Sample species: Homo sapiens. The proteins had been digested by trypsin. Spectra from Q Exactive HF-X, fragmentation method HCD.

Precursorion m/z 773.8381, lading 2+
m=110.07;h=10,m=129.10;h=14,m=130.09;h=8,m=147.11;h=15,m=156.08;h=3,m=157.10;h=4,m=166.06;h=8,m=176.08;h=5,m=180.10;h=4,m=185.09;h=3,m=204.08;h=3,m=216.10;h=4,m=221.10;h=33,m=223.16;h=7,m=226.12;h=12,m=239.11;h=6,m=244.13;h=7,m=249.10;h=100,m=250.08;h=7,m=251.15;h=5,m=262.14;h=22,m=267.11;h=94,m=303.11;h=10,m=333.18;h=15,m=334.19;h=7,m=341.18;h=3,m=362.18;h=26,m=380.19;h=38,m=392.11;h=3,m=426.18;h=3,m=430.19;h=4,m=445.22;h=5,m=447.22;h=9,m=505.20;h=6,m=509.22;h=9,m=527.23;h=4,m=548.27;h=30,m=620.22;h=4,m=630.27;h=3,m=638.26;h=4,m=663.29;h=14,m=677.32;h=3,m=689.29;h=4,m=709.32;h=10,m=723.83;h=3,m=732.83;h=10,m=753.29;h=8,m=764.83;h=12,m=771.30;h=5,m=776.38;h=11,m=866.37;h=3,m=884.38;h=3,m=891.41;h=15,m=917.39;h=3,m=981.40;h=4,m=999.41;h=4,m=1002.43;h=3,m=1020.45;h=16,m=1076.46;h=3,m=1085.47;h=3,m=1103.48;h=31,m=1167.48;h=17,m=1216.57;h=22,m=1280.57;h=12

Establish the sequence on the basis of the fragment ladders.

Since the precursor at m/z 773.8381 has charge 2+, its neutral mass is 1545.662 Da.

For the y series, read from the C-terminus and start from water plus a proton (19.018):
y1 147.11: +128.09 = K
y2 262.14: +115.03 = D
y3 333.18: +71.04 = A
y4 447.22: +114.04 = N
y5 548.27: +101.05 = T
y6 663.29: +115.02 = D
y7 776.38: +113.09 = L/I
y8 891.41: +115.03 = D
y9 1020.45: +129.04 = E
y10 1167.48: +147.03 = M(+15.99)
y11 1280.57: +113.09 = L/I
MH+ minus the last y ion: 266.10 = a mass that would fit E + H

Series: b; read from: N-terminus; start: a proton (1.007):
b2 267.11: +266.10 = a mass that would fit E + H
b3 380.19: +113.08 = L/I
b4 527.23: +147.04 = M(+15.99)
b6 771.30: +244.07 = a mass that would fit D + E, or M(+15.99) + P
b7 884.38: +113.08 = L/I
b8 999.41: +115.03 = D

Together the steps give [266.10 Da]LM(+15.99)EDLDTNADK, with each open stretch written as its mass. Read L as L or I.

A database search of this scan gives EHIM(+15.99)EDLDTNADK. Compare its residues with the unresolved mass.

266.10 = EH (calculated 266.102)
Peptide mass: 1545.662 Da (calculated).

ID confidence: 99%
Assigned peaks: b2-H2O+ at 249.10 | b2+ at 267.11 | b3+ at 380.19 | y10-CH4SO+ at 1103.48 | y5+ at 548.27 | b3-H2O+ at 362.18 | y11-CH4SO+ at 1216.57 | y2+ at 262.14 | y10+ at 1167.48 | y9+ at 1020.45 | y1+ at 147.11 | y3+ at 333.18 | y8+ at 891.41 | y1-H2O+ at 129.10 | y6+ at 663.29 | y11+ at 1280.57 | parent-H2O++ at 764.83 | y7+ at 776.38 | imm H at 110.07 | y12++ at 709.32 | y4+ at 447.22 | b4-H2O+ at 509.22 | y1-NH3+ at 130.09 | b6-H2O+ at 753.29 | internal HI-CO at 223.16 | y2-H2O+ at 244.13 | a2+ at 239.11 | internal IM(+15.99)ED at 505.20 | internal HI at 251.15 | b6+ at 771.30 | b8+ at 999.41 | internal TN at 216.10 | b8-H2O+ at 981.40 | y4-NH3+ at 430.19 | b5-H2O+ at 638.26 | b4+ at 527.23 | b7+ at 884.38 | internal M(+15.99)ED at 392.11 | y9-H2O+ at 1002.43 | b7-H2O+ at 866.37 | y12-CH4SO++ at 677.32